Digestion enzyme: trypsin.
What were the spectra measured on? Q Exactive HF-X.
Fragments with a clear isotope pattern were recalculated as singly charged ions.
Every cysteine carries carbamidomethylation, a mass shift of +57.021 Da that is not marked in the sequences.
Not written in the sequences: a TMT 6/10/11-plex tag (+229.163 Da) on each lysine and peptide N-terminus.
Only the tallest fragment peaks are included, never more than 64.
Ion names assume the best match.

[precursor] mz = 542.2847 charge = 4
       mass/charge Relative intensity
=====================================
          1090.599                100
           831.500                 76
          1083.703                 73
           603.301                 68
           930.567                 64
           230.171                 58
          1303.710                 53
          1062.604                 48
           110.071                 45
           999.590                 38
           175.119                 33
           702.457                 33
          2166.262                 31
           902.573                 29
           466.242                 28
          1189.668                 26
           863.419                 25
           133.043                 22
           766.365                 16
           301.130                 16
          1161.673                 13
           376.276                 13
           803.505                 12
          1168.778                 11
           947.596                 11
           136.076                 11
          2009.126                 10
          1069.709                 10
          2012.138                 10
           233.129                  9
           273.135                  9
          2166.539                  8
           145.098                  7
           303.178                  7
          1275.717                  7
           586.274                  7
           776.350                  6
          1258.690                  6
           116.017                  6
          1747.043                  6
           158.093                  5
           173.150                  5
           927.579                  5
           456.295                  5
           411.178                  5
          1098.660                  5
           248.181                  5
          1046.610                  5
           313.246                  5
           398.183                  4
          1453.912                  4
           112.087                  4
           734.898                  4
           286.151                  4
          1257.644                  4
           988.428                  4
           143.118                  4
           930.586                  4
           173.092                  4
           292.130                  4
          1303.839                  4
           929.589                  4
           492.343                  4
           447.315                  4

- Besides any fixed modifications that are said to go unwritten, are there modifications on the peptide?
  No.

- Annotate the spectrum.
  y(1) 175.119, y(2) 303.178, y(3) 466.242, y(4) 603.301, y(5) 766.365, y(6) 863.419, b(2) 702.457, b(3) 831.500, b(4) 930.567, b(5) 1090.599, b(6) 1189.668, b(7) 1303.710, y(1)-NH3 158.093, y(2)-NH3 286.151, y(4)-NH3 586.274, a(3) 803.505, a(4) 902.573, a(5) 1062.604, a(6) 1161.673, a(7) 1275.717, YH-CO internal 273.135, YQ internal 292.130, YH internal 301.130, PYH internal 398.183, imm H 110.071, imm R-NH3 112.087, imm C(cam) 133.043, imm Y 136.076, tag ion 230.171

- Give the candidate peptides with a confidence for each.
  KDEVCVNPYHYQR, 99%

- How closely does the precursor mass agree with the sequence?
  The computed m/z is 542.2846; the error is therefore +0.2 ppm.